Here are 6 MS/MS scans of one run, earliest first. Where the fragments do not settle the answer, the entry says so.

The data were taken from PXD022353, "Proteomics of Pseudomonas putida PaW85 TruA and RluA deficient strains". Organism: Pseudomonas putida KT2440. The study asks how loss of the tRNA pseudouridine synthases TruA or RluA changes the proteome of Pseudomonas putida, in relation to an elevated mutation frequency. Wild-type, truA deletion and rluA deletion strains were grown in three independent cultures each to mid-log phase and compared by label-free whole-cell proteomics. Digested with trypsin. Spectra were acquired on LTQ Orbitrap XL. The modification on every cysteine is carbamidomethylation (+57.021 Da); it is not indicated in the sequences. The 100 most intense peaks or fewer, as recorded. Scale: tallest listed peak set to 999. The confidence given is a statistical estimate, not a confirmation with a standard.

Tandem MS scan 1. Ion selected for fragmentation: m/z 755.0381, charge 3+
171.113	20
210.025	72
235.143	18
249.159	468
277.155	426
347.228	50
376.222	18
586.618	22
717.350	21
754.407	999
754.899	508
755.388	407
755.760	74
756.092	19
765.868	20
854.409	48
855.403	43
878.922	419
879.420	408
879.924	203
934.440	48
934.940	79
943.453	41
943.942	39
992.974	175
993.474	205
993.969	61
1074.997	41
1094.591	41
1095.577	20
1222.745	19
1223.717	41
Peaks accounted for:
- 347.228: y(3)
- 765.868: y(13)^2
- 878.922: y(15)^2
- 943.453: y(16)^2
- 992.974: y(17)^2
- 277.155: b(2)
- 376.222: b(3)
- 934.440: y(16)-H2O^2
- 934.940: y(16)-NH3^2
- 249.159: a(2)
- 879.420: y(15)^2 isotope
- 879.924: y(15)^2 2nd isotope
- 993.474: y(17)^2 isotope
- 993.969: y(17)^2 2nd isotope
Match: IYVEPENIDKCDHAMVSLK selected as M+2
Conf.: weak, 45%
Other candidates: IYVEPENLDKCDHAMVSLK selected as M+2, weak, 45%
Leucine and isoleucine cannot be told apart here.

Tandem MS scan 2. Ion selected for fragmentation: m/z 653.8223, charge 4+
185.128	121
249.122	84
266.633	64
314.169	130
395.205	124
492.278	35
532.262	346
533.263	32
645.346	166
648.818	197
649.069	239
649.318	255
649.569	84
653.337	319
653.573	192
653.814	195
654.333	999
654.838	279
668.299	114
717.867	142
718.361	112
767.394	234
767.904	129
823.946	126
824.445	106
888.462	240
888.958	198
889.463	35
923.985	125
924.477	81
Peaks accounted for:
- 395.205: y(3)
- 532.262: y(4)
- 266.633: y(4)^2
- 645.346: y(5)
- 492.278: y(8)^2
- 249.122: a(2)
- 648.818: precursor-H2O^4
- 649.069: precursor-NH3^4
- 533.263: y(4) isotope
- 649.318: precursor-NH3^4 isotope
- 649.569: precursor-NH3^4 2nd isotope
Match: EFCGHGIGKVFHEEPQILHYGR selected as M+2
Conf.: weak, 60%
Other candidates: none in contention

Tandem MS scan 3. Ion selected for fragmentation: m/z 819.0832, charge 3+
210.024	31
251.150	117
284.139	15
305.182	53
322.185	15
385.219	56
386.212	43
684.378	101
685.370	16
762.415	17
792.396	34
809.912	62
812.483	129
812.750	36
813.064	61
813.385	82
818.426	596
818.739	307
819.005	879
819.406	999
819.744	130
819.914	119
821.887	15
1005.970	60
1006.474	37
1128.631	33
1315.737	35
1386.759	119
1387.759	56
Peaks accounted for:
- 305.182: y(3)
- 821.887: y(14)^2
- 385.219: b(3)
- 684.378: b(5)
- 812.483: b(6)
- 813.385: y(14)-NH3^2
- 812.750: precursor-H2O^3
- 813.064: precursor-NH3^3
- 251.150: LH internal
- 284.139: PW internal
Match: RLDWIKPWSSVQQCDLHTGK selected as M+1
Conf.: weak, 60%
Other candidates: none in contention

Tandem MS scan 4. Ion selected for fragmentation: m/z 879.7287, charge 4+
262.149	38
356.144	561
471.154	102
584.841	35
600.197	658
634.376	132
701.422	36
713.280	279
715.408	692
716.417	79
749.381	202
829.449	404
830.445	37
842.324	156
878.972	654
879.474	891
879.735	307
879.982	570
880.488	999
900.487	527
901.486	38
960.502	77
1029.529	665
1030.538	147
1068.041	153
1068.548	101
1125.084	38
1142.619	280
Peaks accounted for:
- 634.376: y(5)
- 960.502: y(16)^2
- 1068.041: y(18)^2
- 584.841: b(10)^2
- 1068.548: y(18)^2 isotope
Match: AMCVLRPLKVVITNYPEGQVEQLELPRHPK selected as M+1
Conf.: weak, 45%
Other candidates: AMCVLRPLKVVITN[Deamidated]YPEGQVEQLELPRHPK, very weak, 10%
The 1 Da shift has two readings: isotope or deamidation.

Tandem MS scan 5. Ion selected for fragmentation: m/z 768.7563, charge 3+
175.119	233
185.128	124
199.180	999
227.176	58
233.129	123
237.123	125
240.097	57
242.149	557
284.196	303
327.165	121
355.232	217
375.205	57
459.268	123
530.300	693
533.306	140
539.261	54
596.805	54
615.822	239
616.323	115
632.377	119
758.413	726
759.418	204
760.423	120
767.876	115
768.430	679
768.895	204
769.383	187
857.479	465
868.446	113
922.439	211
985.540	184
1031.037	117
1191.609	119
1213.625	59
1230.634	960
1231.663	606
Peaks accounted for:
- 175.119: y(1)
- 459.268: y(5)
- 530.300: y(6)
- 758.413: y(8)
- 857.479: y(9)
- 985.540: y(10)
- 1031.037: y(20)^2
- 242.149: b(2)
- 355.232: b(3)
- 185.128: LA internal
- 199.180: II-CO internal
- 227.176: II internal
- 759.418: y(8) isotope
- 760.423: y(8) 2nd isotope
Match: LQIICVIGAGYEQVDLAAAAAR selected as M+2
Conf.: strong, 90%
Other candidates: none in contention
From protein: D-isomer specific 2-hydroxyacid dehydrogenase family protein (PP_4316, Q88EY4)
Order not shown by the fragments: L1-Q2, I4-E12, D15-L16

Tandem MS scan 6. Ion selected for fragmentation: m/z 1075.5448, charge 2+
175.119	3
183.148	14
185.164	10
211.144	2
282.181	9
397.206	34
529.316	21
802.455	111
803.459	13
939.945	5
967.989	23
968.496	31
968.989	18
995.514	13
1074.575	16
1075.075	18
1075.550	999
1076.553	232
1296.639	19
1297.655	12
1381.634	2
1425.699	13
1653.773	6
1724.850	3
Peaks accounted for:
- 529.316: y(4)
- 995.514: y(8)
- 1296.639: y(11)
- 1425.699: y(12)
- 1653.773: y(14)
- 1724.850: y(15)
- 967.989: y(17)^2
- 282.181: PIA internal
- 968.496: y(17)^2 isotope
- 968.989: y(17)^2 2nd isotope
Match: DVPIADIEGMISQHNPWVK selected as M+1
Conf.: weak, 45%
Other candidates: DVPLADIEGMISQHNPWVK selected as M+1, weak, 45%
Leucine and isoleucine cannot be told apart here.